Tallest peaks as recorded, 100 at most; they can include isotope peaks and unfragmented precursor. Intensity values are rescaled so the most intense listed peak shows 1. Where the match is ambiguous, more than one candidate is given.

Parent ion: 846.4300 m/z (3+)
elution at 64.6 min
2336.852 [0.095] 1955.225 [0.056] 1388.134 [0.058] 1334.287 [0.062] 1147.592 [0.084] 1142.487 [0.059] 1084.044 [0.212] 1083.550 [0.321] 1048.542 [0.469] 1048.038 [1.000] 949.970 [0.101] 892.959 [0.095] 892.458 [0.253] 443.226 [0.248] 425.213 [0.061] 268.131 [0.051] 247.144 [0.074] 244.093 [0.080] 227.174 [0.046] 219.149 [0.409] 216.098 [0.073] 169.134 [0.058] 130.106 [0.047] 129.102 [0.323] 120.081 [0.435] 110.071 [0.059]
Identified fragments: 1147.592 is y9 | 892.458 is y15^2 | 949.970 is y16^2 | 1048.038 is y18^2 | 1083.550 is y19^2 | 244.093 is b2 | 443.226 is b4 | 425.213 is b4-H2O | 216.098 is a2 | 227.174 is IL internal | 120.081 is imm. F | 892.959 is y15^2 iso1 | 1048.542 is y18^2 iso1 | 1084.044 is y19^2 iso1
Proposed sequence: NEKAPVDFGYVGIDSILEQMRR (confidence 90%)
Modified residues: none; Formula: C111H177N31O35S; Calculated monoisotopic mass: 2536.2744 Da; Backbone bonds with an ion: 6 of 21; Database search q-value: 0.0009; Species: Homo sapiens

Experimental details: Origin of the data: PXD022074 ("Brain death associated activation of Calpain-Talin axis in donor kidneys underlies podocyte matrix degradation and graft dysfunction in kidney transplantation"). Sample: Homo sapiens. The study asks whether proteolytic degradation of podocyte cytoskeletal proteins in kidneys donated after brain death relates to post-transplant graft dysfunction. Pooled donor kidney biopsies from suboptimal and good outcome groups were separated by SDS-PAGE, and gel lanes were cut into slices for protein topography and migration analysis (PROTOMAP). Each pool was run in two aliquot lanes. Recorded for this sample: run type: fraction series; material: kidney cortex biopsy, pooled; fraction: gel slice 10. The enzyme used for digestion was trypsin. The measurements were made on Q Exactive HF.